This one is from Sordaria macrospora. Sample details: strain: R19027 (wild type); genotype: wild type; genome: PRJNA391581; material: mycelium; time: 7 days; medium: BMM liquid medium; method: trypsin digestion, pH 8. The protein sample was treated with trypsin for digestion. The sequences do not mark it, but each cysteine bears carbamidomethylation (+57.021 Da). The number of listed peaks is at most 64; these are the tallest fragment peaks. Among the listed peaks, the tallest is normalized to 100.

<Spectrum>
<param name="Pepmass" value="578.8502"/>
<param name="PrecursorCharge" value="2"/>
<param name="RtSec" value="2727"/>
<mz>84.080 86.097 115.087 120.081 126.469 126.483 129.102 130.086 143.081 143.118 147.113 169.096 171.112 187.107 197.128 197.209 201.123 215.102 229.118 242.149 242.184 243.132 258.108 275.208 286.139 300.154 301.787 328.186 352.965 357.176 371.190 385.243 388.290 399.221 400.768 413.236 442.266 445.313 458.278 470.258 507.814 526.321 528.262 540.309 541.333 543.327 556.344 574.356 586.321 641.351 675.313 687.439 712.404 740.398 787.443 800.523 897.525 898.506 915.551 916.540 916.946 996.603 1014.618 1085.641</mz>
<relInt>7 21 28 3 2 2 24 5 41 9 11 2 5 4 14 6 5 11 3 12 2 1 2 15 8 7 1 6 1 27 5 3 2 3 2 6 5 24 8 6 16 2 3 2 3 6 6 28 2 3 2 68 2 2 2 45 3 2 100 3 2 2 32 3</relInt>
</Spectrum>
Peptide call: AAVDILEGLKK
ID confidence: 0.99
Mods: none | Molecular formula: C52H93N13O16 | Theoretical neutral mass: 1155.6863 Da | Precursor mass error: -0.4 ppm | Matched intensity: 89% | Source protein: Glucose-methanol-choline oxidoreductase N-terminal domain-containing protein (SMACR_05626, A0A8S8ZNN4) | Protein's organism: Sordaria macrospora | Neutral mass: 1155.686 Da
Identified fragments:
84.080 → imm K-NH3
86.097 → imm L/I
115.087 → a_2
129.102 → y_1-H2O
130.086 → y_1-NH3
143.081 → b_2
143.118 → AV-CO internal
147.113 → y_1
171.112 → AV internal
187.107 → VD-CO internal
201.123 → DI-CO internal
215.102 → VD internal
229.118 → DI internal
242.149 → b_3
242.184 → LK internal
243.132 → LE internal
275.208 → y_2
286.139 → AVD internal
300.154 → LEG internal
328.186 → VDI internal
357.176 → b_4
388.290 → y_3
399.221 → AVDI internal
400.768 → y_7 2+
413.236 → ILEG internal
442.266 → a_5
445.313 → y_4
458.278 → y_8 2+
470.258 → b_5
507.814 → y_9 2+
543.327 → y_10 2+
556.344 → y_5-H2O
574.356 → y_5
687.439 → y_6
800.523 → y_7
915.551 → y_8
996.603 → y_9-H2O
1014.618 → y_9